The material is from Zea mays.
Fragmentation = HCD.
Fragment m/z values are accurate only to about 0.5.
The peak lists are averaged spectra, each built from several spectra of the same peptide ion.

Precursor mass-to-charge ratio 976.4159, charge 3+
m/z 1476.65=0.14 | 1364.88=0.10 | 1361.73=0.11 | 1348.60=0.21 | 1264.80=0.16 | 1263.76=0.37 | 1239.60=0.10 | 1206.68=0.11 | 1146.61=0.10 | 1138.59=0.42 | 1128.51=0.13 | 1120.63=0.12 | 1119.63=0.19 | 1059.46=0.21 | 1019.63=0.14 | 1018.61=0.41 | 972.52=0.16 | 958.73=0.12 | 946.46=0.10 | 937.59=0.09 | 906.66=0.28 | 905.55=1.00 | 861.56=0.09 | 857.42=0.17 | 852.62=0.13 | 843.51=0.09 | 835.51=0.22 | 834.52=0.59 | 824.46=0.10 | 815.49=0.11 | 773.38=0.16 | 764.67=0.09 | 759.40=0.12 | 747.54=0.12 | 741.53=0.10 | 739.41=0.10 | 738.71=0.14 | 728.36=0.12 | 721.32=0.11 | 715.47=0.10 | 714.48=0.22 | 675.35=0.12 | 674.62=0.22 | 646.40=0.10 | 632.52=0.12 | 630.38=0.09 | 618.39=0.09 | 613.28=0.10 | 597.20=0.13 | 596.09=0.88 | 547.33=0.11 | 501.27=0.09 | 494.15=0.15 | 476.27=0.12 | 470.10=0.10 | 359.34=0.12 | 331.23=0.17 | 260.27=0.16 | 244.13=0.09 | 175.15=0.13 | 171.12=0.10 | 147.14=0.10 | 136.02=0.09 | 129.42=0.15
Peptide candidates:
* VC[Carbamidomethyl]SHEDEDSSSDQSTGSTIASDSDAVLK, 99%
Chemical formula: C114H183N33O55S
Matched intensity: 55%
Bond coverage: 20 of 27
Order not fixed by the main ion series: V1-E5, S11-D12, S23-A25
Ions assigned: y1 = 147.14, y2 = 260.27, y3 = 359.34, b5 = 613.28, y6 = 632.52, b6 = 728.36, y7 = 747.54, b14-H2O^2 = 773.38, y8 = 834.52, y8 M+1 = 835.51, b16-H2O^2 = 852.62, b7 = 857.42, b16^2 = 861.56, y9 = 905.55, y9 M+1 = 906.66, b18-H2O^2 = 946.46, b8 = 972.52, y10 = 1018.61, y10 M+1 = 1019.63, b9 = 1059.46, y11 = 1119.63, y11 M+1 = 1120.63, b10-H2O = 1128.51, b10 = 1146.61, y12 = 1206.68, y13 = 1263.76, y13 M+1 = 1264.80, b12 = 1348.60, y14 = 1364.88, b13 = 1476.65